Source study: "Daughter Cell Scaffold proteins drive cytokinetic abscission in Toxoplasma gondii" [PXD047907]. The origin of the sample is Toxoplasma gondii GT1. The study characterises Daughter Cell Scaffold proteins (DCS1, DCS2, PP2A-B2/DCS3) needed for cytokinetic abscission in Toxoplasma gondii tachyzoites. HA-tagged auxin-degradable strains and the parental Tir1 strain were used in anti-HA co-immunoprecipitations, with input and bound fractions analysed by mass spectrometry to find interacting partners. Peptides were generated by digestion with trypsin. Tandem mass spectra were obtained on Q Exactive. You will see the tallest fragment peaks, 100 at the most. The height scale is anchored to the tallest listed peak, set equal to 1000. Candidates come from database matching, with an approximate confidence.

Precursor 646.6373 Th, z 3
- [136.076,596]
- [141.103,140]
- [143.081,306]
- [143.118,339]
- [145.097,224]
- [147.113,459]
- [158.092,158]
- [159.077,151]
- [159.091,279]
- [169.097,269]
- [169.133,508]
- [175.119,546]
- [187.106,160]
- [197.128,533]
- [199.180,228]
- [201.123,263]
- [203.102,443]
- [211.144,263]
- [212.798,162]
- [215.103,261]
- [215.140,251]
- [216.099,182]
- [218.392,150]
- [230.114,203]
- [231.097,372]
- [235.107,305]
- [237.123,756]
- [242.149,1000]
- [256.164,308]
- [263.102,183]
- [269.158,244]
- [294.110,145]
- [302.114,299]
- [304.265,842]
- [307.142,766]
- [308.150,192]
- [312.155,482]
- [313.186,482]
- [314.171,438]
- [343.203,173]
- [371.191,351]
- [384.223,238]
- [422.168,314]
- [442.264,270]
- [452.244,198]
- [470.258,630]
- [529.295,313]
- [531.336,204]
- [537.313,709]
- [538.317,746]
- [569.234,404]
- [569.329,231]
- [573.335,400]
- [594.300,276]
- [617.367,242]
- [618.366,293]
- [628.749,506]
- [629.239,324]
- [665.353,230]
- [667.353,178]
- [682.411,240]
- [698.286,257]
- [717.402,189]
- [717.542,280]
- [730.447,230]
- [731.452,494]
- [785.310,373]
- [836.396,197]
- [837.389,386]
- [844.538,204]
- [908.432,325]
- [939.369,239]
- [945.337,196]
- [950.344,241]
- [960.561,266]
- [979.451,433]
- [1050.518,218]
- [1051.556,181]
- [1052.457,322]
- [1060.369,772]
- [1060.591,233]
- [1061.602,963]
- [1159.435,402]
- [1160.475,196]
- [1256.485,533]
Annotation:
| m/z | ion |
|---|---|
| 147.113 | y1 |
| 307.142 | y2 |
| 422.168 | y3 |
| 569.234 | y4 |
| 698.286 | y5 |
| 785.310 | y6 |
| 945.337 | y7 |
| 1060.369 | y8 |
| 1159.435 | y9 |
| 1256.485 | y10 |
| 628.749 | y10++ |
| 215.103 | b2 |
| 314.171 | b3 |
| 470.258 | b5 |
| 569.329 | b6 |
| 682.411 | b7 |
| 452.244 | b5-H2O |
| 187.106 | a2 |
| 442.264 | a5 |
| 256.164 | internal VVG |
| 312.155 | internal PVD |
| 371.191 | internal DVVG |
Peptide call: VDVVGVIPVDC[Carbamidomethyl]SEFDC[Carbamidomethyl]K (99%)
Matched intensity: 29%; Bond coverage: 14 of 16; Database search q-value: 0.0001